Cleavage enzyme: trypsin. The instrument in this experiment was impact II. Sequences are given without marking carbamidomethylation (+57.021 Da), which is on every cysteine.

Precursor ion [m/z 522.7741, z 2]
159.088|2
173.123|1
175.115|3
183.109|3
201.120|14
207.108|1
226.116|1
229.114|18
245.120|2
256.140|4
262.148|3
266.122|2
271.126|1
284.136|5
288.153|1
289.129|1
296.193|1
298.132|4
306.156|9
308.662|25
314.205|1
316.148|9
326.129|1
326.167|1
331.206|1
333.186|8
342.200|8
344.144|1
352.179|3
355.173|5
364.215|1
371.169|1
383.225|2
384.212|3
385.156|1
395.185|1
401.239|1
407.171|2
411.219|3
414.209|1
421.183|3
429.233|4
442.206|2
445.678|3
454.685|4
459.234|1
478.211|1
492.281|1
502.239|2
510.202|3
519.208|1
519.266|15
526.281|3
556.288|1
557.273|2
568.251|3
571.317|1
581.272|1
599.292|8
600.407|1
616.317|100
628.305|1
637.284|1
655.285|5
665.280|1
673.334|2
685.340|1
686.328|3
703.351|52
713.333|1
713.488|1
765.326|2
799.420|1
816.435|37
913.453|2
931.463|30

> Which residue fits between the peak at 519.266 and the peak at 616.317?
Between the peaks lies a gap of 97.051, matching proline (P), for which the residue mass is 97.053.

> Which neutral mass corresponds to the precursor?
1043.534 Da. Working: subtract the proton mass 1.00728 from the m/z, then multiply by 2.

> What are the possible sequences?
1. LDLSPWASR: 0.99

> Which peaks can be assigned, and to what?
201.12 [a2] | 229.11 [b2] | 262.15 [y2] | 284.14 [internal PW] | 308.66 [y5 2+] | 314.21 [a3] | 316.15 [internal DLS] | 333.19 [y3] | 342.20 [b3] | 352.18 [y6 2+] | 355.17 [internal PWA] | 371.17 [internal SPW] | 401.24 [a4] | 411.22 [b4-H2O] | 429.23 [b4] | 442.21 [internal SPWA] | 502.24 [y4-NH3] | 519.27 [y4] | 526.28 [b5] | 599.29 [y5-NH3] | 616.32 [y5] | 685.34 [y6-H2O] | 686.33 [y6-NH3] | 703.35 [y6] | 799.42 [y7-NH3] | 816.44 [y7] | 913.45 [y8-H2O] | 931.46 [y8]

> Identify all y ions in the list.
y2, y3, y4, y5, y6, y7 and y8.

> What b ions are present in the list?
b2, b3, b4 and b5.